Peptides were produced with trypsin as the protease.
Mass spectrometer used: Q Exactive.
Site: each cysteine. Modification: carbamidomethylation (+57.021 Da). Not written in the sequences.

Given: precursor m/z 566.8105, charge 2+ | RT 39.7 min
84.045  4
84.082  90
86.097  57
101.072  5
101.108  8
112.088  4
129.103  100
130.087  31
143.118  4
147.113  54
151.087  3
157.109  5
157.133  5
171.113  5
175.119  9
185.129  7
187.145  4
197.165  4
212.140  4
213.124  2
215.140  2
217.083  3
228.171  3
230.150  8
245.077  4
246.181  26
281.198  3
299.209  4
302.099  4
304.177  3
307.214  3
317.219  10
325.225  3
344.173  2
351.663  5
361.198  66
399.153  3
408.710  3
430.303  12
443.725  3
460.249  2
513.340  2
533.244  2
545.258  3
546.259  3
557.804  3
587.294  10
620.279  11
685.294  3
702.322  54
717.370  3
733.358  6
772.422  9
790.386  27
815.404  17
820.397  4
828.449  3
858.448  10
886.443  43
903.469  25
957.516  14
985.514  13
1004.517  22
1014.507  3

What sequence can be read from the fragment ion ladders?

The precursor sits at m/z 566.8105 with charge 2+, so the neutral mass is 1131.606 Da.

The y-ion series, read from the C-terminus, with a start of 19.018 (water plus a proton):
y1 175.119: +156.101 = R
y2 361.198: +186.079 = W
y4 533.244: +172.046 = a gap that fits D + G (order open)
y5 620.279: +87.035 = S
y6 733.358: +113.079 = L/I
y7 790.386: +57.028 = G
y8 903.469: +113.083 = L/I
y9 1004.517: +101.048 = T
From: last y ion; to: whole peptide (MH+); difference: 128.10 = K

Beginning at a proton (1.007), read the b ions from the N-terminus:
b2 230.150: +229.143 = a gap that fits K + T (order open)
b? 513.340: +283.190 = a stretch that the mass alone does not identify
b? 772.422: +259.082 = a gap that fits C(+57.02) + V, or M + Q (order open)
Interval from the last b ion to the full peptide (MH+ less H2O): 342.18 = a gap that fits R + W (order open)

The steps fix KTLGLS{172.046}WR, where a mass stands for residues that they leave open. Mass does not tell L from I, so L stands for either.

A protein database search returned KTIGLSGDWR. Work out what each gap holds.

- GD: calculated 172.048, observed 172.046
Peptide mass: 1131.604 Da (calculated).

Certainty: confident, 99%
Identified fragments: 84.082 = imm(K-NH3); 86.097 = imm(L/I); 101.108 = a1; 112.088 = imm(R-NH3); 157.109 = y1-H2O; 175.119 = y1; 212.140 = b2-H2O; 213.124 = b2-NH3; 230.150 = b2; 325.225 = b3-H2O; 344.173 = y2-NH3; 361.198 = y2; 443.725 = y8-NH3++; 513.340 = b5; 533.244 = y4; 557.804 = parent-H2O++; 620.279 = y5; 733.358 = y6; 772.422 = b8; 790.386 = y7; 886.443 = y8-NH3; 903.469 = y8; 1004.517 = y9
Another precursor seems to contribute: RFPADDIAVK (2+, m/z 566.31): 147.113 = y1; 246.181 = y2; 304.177 = b2; 317.219 = y3; 430.303 = y4; 587.294 = b5; 702.322 = b6; 815.404 = b7; 828.449 = y8; 985.514 = b9